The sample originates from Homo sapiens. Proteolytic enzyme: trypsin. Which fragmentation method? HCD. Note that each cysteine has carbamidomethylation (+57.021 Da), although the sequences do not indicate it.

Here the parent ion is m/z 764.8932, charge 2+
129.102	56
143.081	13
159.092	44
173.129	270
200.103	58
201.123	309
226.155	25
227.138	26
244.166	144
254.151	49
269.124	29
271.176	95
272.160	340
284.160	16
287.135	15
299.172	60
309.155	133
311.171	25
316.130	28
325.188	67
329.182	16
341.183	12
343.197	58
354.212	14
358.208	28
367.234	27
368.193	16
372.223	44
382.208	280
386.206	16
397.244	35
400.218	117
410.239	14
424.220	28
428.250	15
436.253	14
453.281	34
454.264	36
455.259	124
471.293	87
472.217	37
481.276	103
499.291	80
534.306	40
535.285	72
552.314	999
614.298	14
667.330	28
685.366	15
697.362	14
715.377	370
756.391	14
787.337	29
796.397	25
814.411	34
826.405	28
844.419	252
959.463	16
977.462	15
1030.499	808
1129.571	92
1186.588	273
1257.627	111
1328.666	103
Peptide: SLAAGVWEYPPNPK - 0.99
Precursor mass error: -0.2 ppm
Bonds covered: 11 of 13
From protein: Vasculin (GPBP1, Q86WP2)
Residues: 153-166
Precursor neutral mass: 1527.772 Da
Residues the ladder does not order: S1-L2, P13-K14
Labelled peaks: 552.314 y5, 1030.499 y8, 715.377 y6, 272.160 b3, 201.123 b2, 382.208 b5-H2O, 1186.588 y10, 173.129 a2, 844.419 y7, 244.166 y2, 309.155 internal-PPN, 455.259 y4, 400.218 b5, 1257.627 y11, 481.276 b6-H2O, 1328.666 y12, 1129.571 y9, 471.293 a6, 499.291 b6, 535.285 y5-NH3, 325.188 b4-H2O, 299.172 internal-AAGV, 200.103 internal-AAG, 343.197 b4, 129.102 y1-H2O, 254.151 b3-H2O, 159.092 immonium W, 372.223 a5, 472.217 internal-GVWE, 814.411 b8, 826.405 y7-H2O, 316.130 internal-WE, 358.208 y3, 227.138 y2-NH3, 796.397 b8-H2O, 226.155 y2-H2O, 959.463 b9-H2O, 685.366 b7, 143.081 internal-AA, 341.183 y3-NH3